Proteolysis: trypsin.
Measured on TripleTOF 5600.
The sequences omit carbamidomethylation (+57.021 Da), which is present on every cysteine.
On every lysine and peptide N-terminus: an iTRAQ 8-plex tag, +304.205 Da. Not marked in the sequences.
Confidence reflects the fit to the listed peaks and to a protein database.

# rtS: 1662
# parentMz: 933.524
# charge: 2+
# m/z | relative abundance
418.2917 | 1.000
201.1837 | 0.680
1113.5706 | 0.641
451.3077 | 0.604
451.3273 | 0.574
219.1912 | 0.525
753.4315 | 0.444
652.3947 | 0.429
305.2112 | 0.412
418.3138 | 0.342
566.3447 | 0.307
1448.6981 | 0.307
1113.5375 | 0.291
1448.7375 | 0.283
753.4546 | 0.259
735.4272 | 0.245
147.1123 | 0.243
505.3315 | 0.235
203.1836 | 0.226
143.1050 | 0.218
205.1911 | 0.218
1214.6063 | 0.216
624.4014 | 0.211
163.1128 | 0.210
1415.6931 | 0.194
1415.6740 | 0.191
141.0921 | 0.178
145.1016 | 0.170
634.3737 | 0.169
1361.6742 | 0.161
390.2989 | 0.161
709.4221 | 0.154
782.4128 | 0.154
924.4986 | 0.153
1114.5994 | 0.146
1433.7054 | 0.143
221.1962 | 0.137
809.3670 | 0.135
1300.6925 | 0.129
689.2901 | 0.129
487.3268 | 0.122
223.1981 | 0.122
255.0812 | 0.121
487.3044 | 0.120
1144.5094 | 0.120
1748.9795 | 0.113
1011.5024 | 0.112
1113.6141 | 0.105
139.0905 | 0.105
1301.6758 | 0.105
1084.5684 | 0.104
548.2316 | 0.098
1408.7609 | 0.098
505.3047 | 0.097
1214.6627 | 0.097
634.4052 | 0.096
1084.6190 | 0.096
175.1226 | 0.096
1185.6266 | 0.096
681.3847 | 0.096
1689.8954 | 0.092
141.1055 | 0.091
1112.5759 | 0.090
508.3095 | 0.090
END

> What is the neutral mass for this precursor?
The calculation (m/z − 1.00728) × 2 returns 1865.033 Da.

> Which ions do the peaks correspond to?
- 566.3447: y2
- 681.3847: y3
- 782.4128: y4
- 1113.5706: y7
- 1214.6063: y8
- 1361.6742: y9
- 1448.7375: y10
- 418.2917: b1
- 505.3315: b2
- 652.3947: b3
- 753.4546: b4
- 1084.6190: b7
- 1185.6266: b8
- 1300.6925: b9
- 1415.6931: b10
- 487.3268: b2-H2O
- 735.4272: b4-H2O
- 390.2989: a1
- 624.4014: a3
- 924.4986: precursor-H2O²⁺
- 548.2316: internal PSFTD
- 305.2112: cleaved tag

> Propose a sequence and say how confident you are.
1. LSFTPSFTDDK (very high, 99%)

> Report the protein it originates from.
phosphoribosylformylglycinamidine synthase (Ahy_A08g040231, A0A445BYL8), residues 1161 to 1171 (not unique: other genes encoding it, 1).

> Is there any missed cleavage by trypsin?
Zero missed sites.